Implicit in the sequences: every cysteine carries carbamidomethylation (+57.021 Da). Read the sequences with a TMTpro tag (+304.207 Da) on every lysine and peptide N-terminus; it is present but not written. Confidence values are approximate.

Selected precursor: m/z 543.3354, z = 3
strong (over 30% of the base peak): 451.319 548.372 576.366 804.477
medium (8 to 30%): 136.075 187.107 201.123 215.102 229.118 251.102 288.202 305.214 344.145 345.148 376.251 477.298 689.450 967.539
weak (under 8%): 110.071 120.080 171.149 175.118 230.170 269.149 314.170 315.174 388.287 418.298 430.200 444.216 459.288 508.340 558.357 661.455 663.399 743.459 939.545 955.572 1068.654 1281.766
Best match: ATVLN(deam)YLPK (99%)
Error: +0.1 ppm
Matched intensity: 66%
Cleavages seen: 8 of 8
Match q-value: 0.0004
Protein: Alpha-2-macroglobulin (A2M, Q7SIH1)
Location: 814-822
Organism: Bos taurus
Residues the ladder does not order: none
Fragment annotation:
- 136.075: imm(Y)
- 201.123: internal TV
- 229.118: internal LN(deam)
- 305.214: whole tag
- 376.251: b1
- 451.319: y1
- 459.288: b2-H2O
- 477.298: b2
- 548.372: y2
- 558.357: b3-H2O
- 576.366: b3
- 661.455: y3
- 689.450: b4
- 804.477: b5
- 939.545: y5
- 967.539: b6

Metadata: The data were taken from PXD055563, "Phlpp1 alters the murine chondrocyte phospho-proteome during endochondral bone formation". Species: Mus musculus. Protein cleavage by trypsin. MS/MS acquired on Orbitrap Fusion Lumos.